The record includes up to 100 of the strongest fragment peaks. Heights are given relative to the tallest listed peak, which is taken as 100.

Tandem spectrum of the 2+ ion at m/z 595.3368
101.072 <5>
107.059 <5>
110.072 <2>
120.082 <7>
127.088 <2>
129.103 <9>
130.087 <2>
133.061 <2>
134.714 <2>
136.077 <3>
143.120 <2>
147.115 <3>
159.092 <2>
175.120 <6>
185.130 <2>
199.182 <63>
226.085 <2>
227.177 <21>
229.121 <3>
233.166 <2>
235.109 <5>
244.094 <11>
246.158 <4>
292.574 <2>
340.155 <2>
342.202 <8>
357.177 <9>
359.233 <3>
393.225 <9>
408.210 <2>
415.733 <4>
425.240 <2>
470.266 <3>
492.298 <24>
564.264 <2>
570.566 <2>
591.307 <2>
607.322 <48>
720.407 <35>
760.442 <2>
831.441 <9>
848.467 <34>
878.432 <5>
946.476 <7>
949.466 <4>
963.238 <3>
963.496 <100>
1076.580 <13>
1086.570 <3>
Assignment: LLDQLDVFAR, near certain
Chemical formula: C54H88N14O16; Precursor mass error: +7.4 ppm; Explained intensity: 84%; Cleavages seen: 9 of 9
Ions assigned:
* 101.072 = Imm-Q
* 120.082 = Imm-F
* 175.120 = y1
* 199.182 = a2
* 227.177 = b2
* 229.121 = LD internal
* 244.094 = DQ internal
* 246.158 = y2
* 342.202 = b3
* 357.177 = LDQ internal
* 393.225 = y3
* 415.733 = y7-H2O++
* 470.266 = b4
* 492.298 = y4
* 607.322 = y5
* 720.407 = y6
* 831.441 = y7-NH3
* 848.467 = y7
* 946.476 = y8-NH3
* 963.496 = y8
* 1076.580 = y9

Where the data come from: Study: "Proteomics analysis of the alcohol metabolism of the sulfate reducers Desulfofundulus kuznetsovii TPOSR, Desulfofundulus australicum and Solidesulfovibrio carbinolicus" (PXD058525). The protein sample was treated with trypsin for digestion. Instrument = Orbitrap Exploris 480; fragmentation = HCD.